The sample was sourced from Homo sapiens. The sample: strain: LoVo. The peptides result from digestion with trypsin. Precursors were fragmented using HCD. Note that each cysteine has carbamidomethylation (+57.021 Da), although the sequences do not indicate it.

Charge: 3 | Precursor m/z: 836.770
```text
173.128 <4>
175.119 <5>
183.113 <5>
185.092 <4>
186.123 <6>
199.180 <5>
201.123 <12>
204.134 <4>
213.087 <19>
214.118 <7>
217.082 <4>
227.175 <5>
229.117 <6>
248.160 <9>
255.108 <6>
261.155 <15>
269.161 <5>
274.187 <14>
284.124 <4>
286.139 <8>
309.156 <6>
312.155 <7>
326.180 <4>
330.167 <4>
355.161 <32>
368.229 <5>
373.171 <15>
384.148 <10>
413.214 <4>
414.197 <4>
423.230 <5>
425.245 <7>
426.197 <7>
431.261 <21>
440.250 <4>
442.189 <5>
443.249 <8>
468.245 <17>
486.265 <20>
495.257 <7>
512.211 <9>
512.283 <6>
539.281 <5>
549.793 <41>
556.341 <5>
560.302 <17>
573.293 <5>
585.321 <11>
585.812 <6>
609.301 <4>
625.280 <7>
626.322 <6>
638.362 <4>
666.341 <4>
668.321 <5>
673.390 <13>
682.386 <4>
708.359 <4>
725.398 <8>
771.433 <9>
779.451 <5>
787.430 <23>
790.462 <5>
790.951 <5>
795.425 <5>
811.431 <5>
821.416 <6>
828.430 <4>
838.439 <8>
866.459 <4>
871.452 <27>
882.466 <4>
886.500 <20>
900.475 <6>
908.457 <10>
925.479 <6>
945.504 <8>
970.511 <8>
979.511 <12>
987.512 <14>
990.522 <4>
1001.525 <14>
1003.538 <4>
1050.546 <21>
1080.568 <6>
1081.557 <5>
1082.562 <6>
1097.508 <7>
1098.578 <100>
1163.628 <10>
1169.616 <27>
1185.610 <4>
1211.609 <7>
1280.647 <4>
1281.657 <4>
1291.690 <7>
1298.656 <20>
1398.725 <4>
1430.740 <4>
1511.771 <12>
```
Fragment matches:
y2 +GK 204.134
y3 +G 261.155
y5 +GL 431.261
y6 +E 560.302
y7 +L 673.390
y8 +N 787.430
y9 +V 886.500
y10 +D 1001.525
y11 +P 1098.578
y11 2+ 549.793
y12 +A 1169.616
y13 +E 1298.656
y15 +NV 1511.771
b3 +GDI 286.139
b4 +S 373.171
b6 +IS 573.293
y2-H2O 186.123
y11-H2O 1080.568
y11-NH3 1081.557
y13-H2O 1280.647
y17-H2O 2+ 882.466
b4-H2O 355.161
b5-H2O 468.245
int. IS-CO 173.128
int. IS-H2O 183.113
int. PD-CO 185.092
int. IS 201.123
int. PD 213.087
int. VN 214.118
int. DI 229.117
int. PK[Carbamyl] 269.161
int. APD 284.124
int. PDV 312.155
int. GPK[Carbamyl] 326.180
int. PK[Carbamyl]V 368.229
int. SGPK[Carbamyl] 413.214
int. NVEA 414.197
int. PDVN 426.197
int. PDVNL 539.281
int. PDVNLE 668.321
y11-NH3 13C 1082.562
y13-H2O 13C 1281.657
First choice: GDISISGPK[Carbamyl]VNVEAPDVNLEGLGGK (confident, 98%)
Modifications: carbamylation on K9; Formula: C107H178N30O39; Monoisotopic mass: 2507.2867 Da; Intensity explained: 56%; Neutral mass: 2507.288 Da; Residues whose order the peaks leave open: G1-I3, I5-S6, G7-V10, N11-V12, G21-L22, G24-K25